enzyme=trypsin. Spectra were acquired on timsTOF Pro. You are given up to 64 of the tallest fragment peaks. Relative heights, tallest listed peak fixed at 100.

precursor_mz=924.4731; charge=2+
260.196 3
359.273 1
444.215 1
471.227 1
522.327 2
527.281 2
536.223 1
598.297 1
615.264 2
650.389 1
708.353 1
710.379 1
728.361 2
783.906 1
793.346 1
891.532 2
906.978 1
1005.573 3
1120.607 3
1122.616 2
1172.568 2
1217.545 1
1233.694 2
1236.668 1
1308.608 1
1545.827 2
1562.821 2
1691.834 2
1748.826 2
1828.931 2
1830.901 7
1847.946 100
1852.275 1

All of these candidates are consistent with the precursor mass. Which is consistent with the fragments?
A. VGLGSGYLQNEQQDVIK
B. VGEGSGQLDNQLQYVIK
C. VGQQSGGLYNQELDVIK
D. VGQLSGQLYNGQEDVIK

B; VGEGSGQLDNQLQYVIK. The b and y ions that match come to 2 for A, 11 for B, 2 for C and 2 for D.

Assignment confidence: very strong, 99%
Explained peaks:
y2	260.196
y4	522.327
b7	615.264
y5	650.389
b8	728.361
y7	891.532
y8	1005.573
y9	1120.607
y10	1233.694
b13-H2O	1308.608
y14	1562.821
y15	1691.834
precursor	1847.946